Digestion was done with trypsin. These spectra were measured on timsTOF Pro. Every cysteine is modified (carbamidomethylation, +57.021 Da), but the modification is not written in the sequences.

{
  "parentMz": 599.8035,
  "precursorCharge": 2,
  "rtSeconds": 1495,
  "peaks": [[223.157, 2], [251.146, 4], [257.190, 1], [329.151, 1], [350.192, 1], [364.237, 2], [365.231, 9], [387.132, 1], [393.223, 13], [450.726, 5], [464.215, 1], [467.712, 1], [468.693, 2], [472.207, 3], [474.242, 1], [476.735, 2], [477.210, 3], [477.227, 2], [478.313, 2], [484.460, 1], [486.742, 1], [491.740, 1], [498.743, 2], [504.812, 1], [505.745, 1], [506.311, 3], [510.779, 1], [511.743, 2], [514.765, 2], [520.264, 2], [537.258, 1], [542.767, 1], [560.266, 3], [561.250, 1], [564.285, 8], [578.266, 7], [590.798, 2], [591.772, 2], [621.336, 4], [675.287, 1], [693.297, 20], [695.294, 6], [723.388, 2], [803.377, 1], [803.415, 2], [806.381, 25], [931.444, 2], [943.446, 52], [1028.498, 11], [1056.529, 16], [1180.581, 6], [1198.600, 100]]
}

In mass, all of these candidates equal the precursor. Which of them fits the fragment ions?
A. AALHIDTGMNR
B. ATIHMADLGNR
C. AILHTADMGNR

Best fit: A

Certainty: secure
Fragment ions: 1198.600 (parent), 943.446 (y8), 806.381 (y7), 693.297 (y6), 1056.529 (y9), 393.223 (b4), 365.231 (a4), 564.285 (y10++), 578.266 (y5), 621.336 (b6), 506.311 (b5), 560.266 (y5-H2O), 590.798 (parent-H2O++), 478.313 (a5), 364.237 (int. LHI), 477.227 (y4), 675.287 (y6-H2O), 561.250 (y5-NH3)